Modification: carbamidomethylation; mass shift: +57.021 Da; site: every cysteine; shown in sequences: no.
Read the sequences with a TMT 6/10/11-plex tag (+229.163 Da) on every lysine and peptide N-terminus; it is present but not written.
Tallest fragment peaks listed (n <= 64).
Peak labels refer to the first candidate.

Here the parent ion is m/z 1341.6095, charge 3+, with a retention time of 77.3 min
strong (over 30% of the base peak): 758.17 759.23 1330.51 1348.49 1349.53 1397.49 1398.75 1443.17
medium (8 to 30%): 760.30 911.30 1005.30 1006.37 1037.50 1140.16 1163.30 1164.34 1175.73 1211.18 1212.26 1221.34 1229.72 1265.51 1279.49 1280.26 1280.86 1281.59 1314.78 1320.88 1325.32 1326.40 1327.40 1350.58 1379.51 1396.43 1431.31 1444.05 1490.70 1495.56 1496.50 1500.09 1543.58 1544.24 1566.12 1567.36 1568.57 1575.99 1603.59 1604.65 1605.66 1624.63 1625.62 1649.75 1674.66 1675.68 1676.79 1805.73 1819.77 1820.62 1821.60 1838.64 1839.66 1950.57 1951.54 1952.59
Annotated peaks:
mz,ion
758.17,y6
1140.16,y9 +NST(ph)
1325.32,y11 +NA
1396.43,y12 +A
1495.56,y13 +V
1838.64,y17
1005.30,b8
1163.30,b10 +GT
1348.49,b12 +GQ
1603.59,b15 +PSA
1674.66,b16 +A
1349.53,b26²⁺
1330.51,b12-H2O
1397.49,y13-H3PO4 or b27-H2O²⁺
1819.77,y36-H3PO4²⁺ or b17-H2O
1820.62,b17-NH3 or y17-H2O
1006.37,b8 iso1
1326.40,y11 iso1
1496.50,y13 iso1
1604.65,b15 iso1
1675.68,b16 iso1
1839.66,y17 iso1
Proposed sequence: GQPGSAYDGTGQPSAAYLSM(ox)SQGAVANANST(ph)PPPYER [55%]; else GQPGSAYDGTGQPSAAYLSM(ox)SQGAVANANS(ph)TPPPYER [30%]
Too few site-determining ions to place the modification firmly.
Organism: Mus musculus
Precursor neutral mass: 4021.807 Da

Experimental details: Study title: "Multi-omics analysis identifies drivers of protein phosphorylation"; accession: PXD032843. Sample organism: Mus musculus. The sample: strain: Collaborative Cross strains (mixed in multiplex); material: liver; treatment: fasted 6 hours; extract: Fe-NTA phosphopeptide enrichment; multiplexed samples: male and female mice of 58 Collaborative Cross strains plus pooled reference. Cleaved with trypsin. Peptides were fragmented with CID. Fragments were measured at unit resolution, so match them within 0.5 m/z.